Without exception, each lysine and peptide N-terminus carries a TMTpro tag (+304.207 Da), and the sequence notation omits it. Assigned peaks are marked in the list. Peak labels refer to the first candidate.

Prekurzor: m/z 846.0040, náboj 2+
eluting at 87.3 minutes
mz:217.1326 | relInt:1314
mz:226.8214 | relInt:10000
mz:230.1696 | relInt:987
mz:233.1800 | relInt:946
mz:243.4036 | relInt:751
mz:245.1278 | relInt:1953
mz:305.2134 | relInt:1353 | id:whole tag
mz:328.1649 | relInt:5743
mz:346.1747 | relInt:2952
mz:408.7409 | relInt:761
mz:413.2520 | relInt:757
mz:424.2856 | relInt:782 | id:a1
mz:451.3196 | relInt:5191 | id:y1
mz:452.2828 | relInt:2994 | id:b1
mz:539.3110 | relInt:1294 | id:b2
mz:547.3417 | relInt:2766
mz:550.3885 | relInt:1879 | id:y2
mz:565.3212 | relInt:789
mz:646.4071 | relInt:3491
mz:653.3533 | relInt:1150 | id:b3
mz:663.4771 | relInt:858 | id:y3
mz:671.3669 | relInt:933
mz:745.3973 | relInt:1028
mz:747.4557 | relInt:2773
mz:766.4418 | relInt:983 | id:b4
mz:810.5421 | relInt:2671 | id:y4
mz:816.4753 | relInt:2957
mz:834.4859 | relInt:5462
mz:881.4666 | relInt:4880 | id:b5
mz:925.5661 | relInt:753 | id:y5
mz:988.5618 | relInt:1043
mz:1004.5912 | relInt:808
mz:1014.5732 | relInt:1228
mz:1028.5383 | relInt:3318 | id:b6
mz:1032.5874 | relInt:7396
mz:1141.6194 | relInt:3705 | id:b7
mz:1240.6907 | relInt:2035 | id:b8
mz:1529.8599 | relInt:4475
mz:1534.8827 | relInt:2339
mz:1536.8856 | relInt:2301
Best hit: FSNLDFLVK (firm)
Error: -1.0 ppm
Matched intensity: 34%
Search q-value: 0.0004
Residues whose order the peaks leave open: none

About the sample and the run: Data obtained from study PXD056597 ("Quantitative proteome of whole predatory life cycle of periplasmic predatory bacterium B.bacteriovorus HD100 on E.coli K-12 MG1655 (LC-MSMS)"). Sample from Bdellovibrio bacteriovorus HD100. Recorded for this sample: strain: HD100 and K-12 MG1655; material: cell pellet; genotype: wild type; medium: Ca/HEPES buffer. The protein sample was treated with trypsin for digestion. Instrument used: Orbitrap Fusion Lumos.